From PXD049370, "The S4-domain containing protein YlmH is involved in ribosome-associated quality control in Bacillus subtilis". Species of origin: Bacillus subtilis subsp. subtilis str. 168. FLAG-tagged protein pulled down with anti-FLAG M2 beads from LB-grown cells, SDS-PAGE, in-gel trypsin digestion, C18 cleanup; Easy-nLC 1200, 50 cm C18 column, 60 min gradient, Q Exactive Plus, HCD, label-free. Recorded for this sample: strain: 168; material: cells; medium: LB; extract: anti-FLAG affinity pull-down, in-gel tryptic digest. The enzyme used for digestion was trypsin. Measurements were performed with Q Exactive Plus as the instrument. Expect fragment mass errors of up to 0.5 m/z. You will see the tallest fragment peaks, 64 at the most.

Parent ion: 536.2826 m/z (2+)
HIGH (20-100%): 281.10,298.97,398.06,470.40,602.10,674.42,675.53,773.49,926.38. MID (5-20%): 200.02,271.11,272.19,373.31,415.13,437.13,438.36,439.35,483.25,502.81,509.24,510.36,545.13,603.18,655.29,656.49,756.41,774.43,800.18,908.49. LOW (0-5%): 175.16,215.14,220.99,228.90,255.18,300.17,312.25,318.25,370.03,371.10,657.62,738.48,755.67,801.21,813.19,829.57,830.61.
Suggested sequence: [+27.9949]-GGGVVFGPTPR (confidence 0.90)
Modifications: formylation on the N-terminus
Formula: C48H74N14O14
Monoisotopic mass: 1070.5509 Da
Explained intensity: 76%
Backbone bonds with an ion: 8 of 10
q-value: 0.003
Source protein: Large ribosomal subunit protein uL4 (rplD, P42921)
Observed mass: 1070.551 Da
Labelled peaks: {"y1": 175.16, "b3": 200.02, "a4": 271.11, "y2": 272.19, "b4-H2O": 281.10, "b4": 298.97, "y3": 373.31, "b5": 398.06, "y8++": 437.13, "y4": 470.40, "y5-H2O": 509.24, "b6": 545.13, "b7": 602.10, "b7 iso1": 603.18, "y6": 674.42, "y6 iso1": 675.53, "y7-NH3": 756.41, "y7": 773.49, "y7 iso1": 774.43, "b9": 800.18, "b9 iso1": 801.21}